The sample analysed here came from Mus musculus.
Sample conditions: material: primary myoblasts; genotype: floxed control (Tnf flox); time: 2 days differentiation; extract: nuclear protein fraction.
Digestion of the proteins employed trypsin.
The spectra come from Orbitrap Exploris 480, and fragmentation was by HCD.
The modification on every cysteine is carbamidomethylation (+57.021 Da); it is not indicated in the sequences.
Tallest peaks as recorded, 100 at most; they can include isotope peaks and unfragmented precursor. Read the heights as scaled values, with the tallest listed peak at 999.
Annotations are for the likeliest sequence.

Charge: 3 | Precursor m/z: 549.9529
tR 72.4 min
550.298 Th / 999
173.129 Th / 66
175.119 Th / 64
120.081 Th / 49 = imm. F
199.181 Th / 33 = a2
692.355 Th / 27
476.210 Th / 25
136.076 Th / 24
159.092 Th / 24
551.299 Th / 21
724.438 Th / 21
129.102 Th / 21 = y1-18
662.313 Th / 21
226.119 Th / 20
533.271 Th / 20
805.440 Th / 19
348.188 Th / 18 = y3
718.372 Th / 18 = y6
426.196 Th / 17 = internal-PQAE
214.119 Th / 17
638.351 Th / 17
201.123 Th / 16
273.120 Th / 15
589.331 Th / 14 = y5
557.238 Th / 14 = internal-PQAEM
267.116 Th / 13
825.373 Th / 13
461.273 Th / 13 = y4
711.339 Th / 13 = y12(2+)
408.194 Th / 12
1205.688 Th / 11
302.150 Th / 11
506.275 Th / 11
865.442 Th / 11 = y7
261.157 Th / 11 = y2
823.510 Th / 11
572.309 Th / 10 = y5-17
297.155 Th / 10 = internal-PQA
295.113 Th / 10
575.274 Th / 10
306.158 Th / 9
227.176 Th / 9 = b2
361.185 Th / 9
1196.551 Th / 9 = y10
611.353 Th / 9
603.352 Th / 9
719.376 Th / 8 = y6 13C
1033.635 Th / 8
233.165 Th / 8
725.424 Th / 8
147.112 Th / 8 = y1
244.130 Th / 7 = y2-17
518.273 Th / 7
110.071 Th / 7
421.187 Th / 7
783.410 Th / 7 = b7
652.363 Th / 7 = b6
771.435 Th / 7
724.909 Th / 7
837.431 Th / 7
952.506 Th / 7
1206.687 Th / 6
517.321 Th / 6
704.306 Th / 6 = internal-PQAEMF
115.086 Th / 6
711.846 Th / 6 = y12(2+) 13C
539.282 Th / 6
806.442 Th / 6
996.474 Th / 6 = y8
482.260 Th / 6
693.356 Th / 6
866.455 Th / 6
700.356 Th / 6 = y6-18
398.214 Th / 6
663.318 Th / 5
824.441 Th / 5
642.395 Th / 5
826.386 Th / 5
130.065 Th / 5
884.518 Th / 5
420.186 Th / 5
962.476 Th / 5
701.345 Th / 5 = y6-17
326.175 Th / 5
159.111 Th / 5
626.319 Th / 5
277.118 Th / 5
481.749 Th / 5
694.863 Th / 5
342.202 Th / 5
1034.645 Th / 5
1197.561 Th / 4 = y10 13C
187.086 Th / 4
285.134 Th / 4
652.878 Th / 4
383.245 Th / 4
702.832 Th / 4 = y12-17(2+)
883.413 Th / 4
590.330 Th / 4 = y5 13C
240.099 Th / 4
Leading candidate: LLPQAEMFEQLSNK (confidence 99%)
Mods: none; Elemental formula: C73H118N18O23S; Calculated monoisotopic mass: 1646.8338 Da; Precursor error: +1.9 ppm; Matched intensity: 16%; Source protein: Microtubule-actin cross-linking factor 1, isoforms 1/2/3/4 (Macf1, Q9QXZ0); Location: 4181-4194; Precursor neutral mass: 1646.837 Da; Order not shown by the fragments: P3-Q4, A5-E6
Further peaks fit a co-eluting peptide: M[+15.9949]FLWMVTR [z=2] - y1 175.119, b2 295.113, b3 408.194, y4 506.275, y5 692.355, y6 805.440, y7 952.506